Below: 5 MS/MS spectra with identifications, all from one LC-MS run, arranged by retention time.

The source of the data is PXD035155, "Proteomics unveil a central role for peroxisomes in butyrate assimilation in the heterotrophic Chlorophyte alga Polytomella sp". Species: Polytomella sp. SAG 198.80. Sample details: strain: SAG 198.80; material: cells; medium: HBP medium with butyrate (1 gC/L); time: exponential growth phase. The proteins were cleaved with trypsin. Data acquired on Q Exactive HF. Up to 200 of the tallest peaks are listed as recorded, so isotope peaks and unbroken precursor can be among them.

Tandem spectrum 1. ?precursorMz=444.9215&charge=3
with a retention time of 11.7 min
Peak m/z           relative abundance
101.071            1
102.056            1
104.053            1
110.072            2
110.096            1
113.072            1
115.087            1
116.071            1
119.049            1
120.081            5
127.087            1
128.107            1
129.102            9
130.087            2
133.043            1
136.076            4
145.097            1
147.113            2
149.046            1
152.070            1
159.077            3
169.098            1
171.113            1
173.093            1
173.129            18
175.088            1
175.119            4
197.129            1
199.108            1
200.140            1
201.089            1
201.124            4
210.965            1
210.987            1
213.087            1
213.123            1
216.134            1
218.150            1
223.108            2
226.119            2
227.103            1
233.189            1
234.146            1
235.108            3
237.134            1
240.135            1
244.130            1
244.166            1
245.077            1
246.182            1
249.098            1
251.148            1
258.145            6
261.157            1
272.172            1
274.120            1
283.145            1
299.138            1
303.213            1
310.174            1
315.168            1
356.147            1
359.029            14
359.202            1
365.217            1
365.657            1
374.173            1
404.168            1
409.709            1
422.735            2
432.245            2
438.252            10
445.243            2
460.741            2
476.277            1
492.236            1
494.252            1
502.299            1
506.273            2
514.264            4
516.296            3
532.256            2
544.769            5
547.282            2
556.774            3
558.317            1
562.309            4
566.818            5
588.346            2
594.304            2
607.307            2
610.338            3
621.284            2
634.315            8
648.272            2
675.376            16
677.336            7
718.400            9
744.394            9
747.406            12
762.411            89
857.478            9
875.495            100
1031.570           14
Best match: TVTGVLSSRPTSK
Est. probability: 99%
Could also be: none in contention
Interpreted peaks: 147.11 = y1 | 234.15 = y2 | 432.25 = y4 | 588.35 = y5 | 675.38 = y6 | 762.41 = y7 | 875.50 = y8 | 438.25 = y8²⁺ | 516.30 = y10²⁺ | 566.82 = y11²⁺ | 201.12 = b2 | 129.10 = y1-H2O | 130.09 = y1-NH3 | 216.13 = y2-H2O | 744.39 = y7-H2O | 857.48 = y8-H2O | 173.13 = a2 | 159.08 = int(TG) | 171.11 = int(PT-CO) | 199.11 = int(PT) | 240.14 = int(VTG-H2O) | 258.15 = int(VTG)

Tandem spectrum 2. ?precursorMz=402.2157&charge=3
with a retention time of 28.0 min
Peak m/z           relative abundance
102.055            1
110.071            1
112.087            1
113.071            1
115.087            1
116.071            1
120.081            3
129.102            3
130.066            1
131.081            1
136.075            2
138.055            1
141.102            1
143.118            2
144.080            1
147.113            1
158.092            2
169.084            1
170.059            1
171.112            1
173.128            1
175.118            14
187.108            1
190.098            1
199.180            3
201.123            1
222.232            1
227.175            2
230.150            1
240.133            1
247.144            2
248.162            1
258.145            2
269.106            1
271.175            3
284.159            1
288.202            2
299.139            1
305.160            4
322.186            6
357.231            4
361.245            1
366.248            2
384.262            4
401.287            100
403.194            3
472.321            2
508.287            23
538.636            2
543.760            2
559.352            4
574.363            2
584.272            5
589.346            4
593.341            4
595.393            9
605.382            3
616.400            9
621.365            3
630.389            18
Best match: KEYYLSVFR
Est. probability: 99%
Could also be: none in contention
Interpreted peaks: 175.12 = y1 | 322.19 = y2 | 508.29 = y4 | 621.37 = y5 | 258.15 = b2 | 584.27 = b4 | 158.09 = y1-NH3 | 305.16 = y2-NH3 | 240.13 = b2-H2O | 230.15 = a2 | 102.06 = imm(E) | 112.09 = imm(R-NH3) | 120.08 = imm(F) | 136.08 = imm(Y)

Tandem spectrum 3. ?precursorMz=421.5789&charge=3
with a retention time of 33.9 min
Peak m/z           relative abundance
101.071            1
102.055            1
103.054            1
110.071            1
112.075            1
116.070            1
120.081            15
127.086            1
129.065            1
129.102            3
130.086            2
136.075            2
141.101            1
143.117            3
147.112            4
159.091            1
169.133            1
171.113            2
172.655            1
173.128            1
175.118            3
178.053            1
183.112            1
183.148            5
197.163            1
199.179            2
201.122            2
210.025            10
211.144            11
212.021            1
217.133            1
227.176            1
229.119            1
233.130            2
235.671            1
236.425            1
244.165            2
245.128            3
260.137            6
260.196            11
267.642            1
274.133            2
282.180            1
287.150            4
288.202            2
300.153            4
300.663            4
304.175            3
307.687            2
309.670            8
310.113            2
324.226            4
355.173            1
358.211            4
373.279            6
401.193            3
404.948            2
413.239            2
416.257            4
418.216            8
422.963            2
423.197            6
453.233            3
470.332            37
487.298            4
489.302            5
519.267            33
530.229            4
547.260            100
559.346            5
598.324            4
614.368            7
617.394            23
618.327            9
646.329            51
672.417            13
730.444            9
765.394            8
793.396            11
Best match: FRNEVFPLLK
Est. probability: 99%
Could also be: none in contention
Interpreted peaks: 147.11 = y1 | 260.20 = y2 | 373.28 = y3 | 470.33 = y4 | 235.67 = y4²⁺ | 617.39 = y5 | 304.18 = b2 | 418.22 = b3 | 547.26 = b4 | 274.13 = b4²⁺ | 646.33 = b5 | 793.40 = b6 | 129.10 = y1-H2O | 130.09 = y1-NH3 | 287.15 = b2-NH3 | 401.19 = b3-NH3 | 530.23 = b4-NH3 | 519.27 = a4 | 183.15 = int(PL-CO) | 199.18 = int(LL-CO) | 201.12 = int(EV-CO) | 211.14 = int(PL) | 217.13 = int(FP-CO) | 227.18 = int(LL) | 229.12 = int(EV) | 245.13 = int(FP) | 324.23 = int(PLL) | 358.21 = int(FPL) | 102.06 = imm(E) | 120.08 = imm(F)

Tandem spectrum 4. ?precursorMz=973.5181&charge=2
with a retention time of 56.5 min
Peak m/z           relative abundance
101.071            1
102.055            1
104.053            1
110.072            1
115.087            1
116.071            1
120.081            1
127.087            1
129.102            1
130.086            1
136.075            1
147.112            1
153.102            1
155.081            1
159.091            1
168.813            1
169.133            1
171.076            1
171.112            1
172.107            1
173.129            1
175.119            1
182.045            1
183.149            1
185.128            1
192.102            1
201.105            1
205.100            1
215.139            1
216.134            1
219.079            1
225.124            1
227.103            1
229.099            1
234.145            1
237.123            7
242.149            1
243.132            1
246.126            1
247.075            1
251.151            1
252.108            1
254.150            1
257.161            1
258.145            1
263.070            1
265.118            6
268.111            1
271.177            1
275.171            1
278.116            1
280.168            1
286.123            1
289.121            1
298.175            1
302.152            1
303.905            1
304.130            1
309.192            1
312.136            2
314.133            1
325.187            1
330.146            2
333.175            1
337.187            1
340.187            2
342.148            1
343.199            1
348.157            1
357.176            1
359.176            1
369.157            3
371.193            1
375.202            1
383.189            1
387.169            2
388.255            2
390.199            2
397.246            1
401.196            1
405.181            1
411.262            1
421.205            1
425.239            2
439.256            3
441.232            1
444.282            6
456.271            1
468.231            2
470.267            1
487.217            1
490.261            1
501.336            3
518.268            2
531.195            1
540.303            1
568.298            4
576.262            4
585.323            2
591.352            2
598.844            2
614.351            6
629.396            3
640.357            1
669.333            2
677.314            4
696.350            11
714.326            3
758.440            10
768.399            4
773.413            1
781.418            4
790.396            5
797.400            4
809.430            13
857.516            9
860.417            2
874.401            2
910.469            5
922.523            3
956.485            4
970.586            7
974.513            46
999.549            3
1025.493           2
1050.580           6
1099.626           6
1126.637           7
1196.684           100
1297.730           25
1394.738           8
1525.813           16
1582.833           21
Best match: TYVGPMTPELVEQILQK
Est. probability: 99%
Could also be: none in contention
Interpreted peaks: 147.11 = y1 | 275.17 = y2 | 388.26 = y3 | 501.34 = y4 | 629.40 = y5 | 758.44 = y6 | 857.52 = y7 | 970.59 = y8 | 1099.63 = y9 | 1196.68 = y10 | 598.84 = y10²⁺ | 1297.73 = y11 | 1525.81 = y13 | 1582.83 = y14 | 265.12 = b2 | 421.21 = b4 | 518.27 = b5 | 129.10 = y1-H2O | 130.09 = y1-NH3 | 257.16 = y2-H2O | 258.15 = y2-NH3 | 640.36 = y11-H2O²⁺ | 237.12 = a2 | 490.26 = a5 | 127.09 = int(GP-CO) | 155.08 = int(GP) | 201.11 = int(PM-CO) | 215.14 = int(EL-CO) | 225.12 = int(EL-H2O) | 227.10 = int(PE) | 229.10 = int(PM) | 242.15 = int(QI) | 243.13 = int(EL) | 254.15 = int(VGP) | 286.12 = int(GPM) | 312.14 = int(PMT-H2O) | 330.15 = int(PMT) | 340.19 = int(PEL) | 357.18 = int(VEQ) | 371.19 = int(EQI) | 387.17 = int(GPMT) | 439.26 = int(PELV) | 441.23 = int(TPEL) | 568.30 = int(PELVE) | 696.35 = int(PELVEQ) | 101.07 = imm(Q) | 102.06 = imm(E) | 104.05 = imm(M) | 136.08 = imm(Y)

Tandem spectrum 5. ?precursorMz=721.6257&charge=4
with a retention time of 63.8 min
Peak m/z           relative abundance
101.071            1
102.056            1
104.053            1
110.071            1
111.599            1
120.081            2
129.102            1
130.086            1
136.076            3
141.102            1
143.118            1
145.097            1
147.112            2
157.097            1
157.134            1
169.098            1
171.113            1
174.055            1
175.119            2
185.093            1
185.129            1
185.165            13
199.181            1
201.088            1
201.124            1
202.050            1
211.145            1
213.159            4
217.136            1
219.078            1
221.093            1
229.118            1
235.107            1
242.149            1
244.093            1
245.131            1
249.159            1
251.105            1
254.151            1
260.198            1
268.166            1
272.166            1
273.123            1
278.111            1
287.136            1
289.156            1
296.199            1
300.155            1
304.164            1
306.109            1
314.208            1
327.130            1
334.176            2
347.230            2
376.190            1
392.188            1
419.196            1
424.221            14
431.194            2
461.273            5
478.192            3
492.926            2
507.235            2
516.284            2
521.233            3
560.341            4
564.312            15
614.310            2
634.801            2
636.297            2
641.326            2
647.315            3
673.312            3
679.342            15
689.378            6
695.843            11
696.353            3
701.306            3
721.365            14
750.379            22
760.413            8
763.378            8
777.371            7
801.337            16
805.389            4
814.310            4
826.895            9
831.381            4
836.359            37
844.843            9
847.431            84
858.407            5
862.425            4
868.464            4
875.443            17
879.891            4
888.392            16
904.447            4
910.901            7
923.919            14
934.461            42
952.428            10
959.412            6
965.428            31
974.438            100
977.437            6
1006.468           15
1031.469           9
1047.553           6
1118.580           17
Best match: YGLLNETQDKLDYVLALSPADFLER
Est. probability: 99%
Could also be: none in contention
Interpreted peaks: 175.12 = y1 | 304.16 = y2 | 564.31 = y4 | 679.34 = y5 | 750.38 = y6 | 847.43 = y7 | 424.22 = y7²⁺ | 934.46 = y8 | 1047.55 = y9 | 1118.58 = y10 | 221.09 = b2 | 334.18 = b3 | 695.84 = b12²⁺ | 777.37 = b13²⁺ | 287.14 = y2-NH3 | 673.31 = b6-NH3 | 431.19 = int(PADF) | 101.07 = imm(Q) | 102.06 = imm(E) | 120.08 = imm(F) | 136.08 = imm(Y)